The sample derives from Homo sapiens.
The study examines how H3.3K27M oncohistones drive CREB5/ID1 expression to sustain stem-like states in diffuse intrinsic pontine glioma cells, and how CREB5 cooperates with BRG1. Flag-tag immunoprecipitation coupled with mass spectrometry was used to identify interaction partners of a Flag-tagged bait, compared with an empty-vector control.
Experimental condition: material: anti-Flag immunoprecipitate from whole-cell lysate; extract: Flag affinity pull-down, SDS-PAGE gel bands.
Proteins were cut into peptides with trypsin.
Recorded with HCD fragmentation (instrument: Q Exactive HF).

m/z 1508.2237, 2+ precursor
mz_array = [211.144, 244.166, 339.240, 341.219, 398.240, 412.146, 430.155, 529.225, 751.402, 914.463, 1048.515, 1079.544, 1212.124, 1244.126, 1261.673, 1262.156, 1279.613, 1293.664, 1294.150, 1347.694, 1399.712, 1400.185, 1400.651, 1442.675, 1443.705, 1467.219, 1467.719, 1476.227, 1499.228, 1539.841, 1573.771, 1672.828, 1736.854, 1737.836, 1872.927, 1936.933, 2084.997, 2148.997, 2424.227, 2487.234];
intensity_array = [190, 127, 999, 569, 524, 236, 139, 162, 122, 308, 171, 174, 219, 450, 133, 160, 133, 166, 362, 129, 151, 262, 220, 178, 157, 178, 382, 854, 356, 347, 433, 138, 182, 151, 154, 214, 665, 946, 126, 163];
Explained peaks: 244.166 (y2+), 341.219 (y3+), 398.240 (y4+), 1048.515 (y9+), 1347.694 (y11+), 1573.771 (y13+), 1736.854 (y14+), 1936.933 (y16+), 2148.997 (y18+), 2487.234 (y21+), 1244.126 (y21++), 1293.664 (y22++), 1443.705 (y25++), 430.155 (b4+), 529.225 (b5+), 1079.544 (b10+), 1279.613 (b12+), 1442.675 (b13+), 1672.828 (y14-CH4SO+), 1872.927 (y16-CH4SO+), 2084.997 (y18-CH4SO+), 1212.124 (y21-CH4SO++), 412.146 (b4-H2O+), 1476.227 (p-CH4SO++), 1499.228 (p-H2O++), 211.144 (int PL), 339.240 (int PLK)
Candidate peptides: {"EGQDVPLKPDAEYPEWLFEM(ox)NLGPPK": "90%"}
Mods: oxidation on M20
Formula: C138H203N31O43S
Calculated monoisotopic mass: 3014.4372 Da
Cleavages seen: 12 of 25
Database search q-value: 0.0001
Protein match: Large ribosomal subunit protein mL54 (MRPL54, Q6P161)
Species: Homo sapiens
Neutral mass: 3014.433 Da
Stretches of unproven order: G2-D4, P6-K8, P9-D10, A11-E12, P14-E15, W16-L17, F18-L22, P25-K26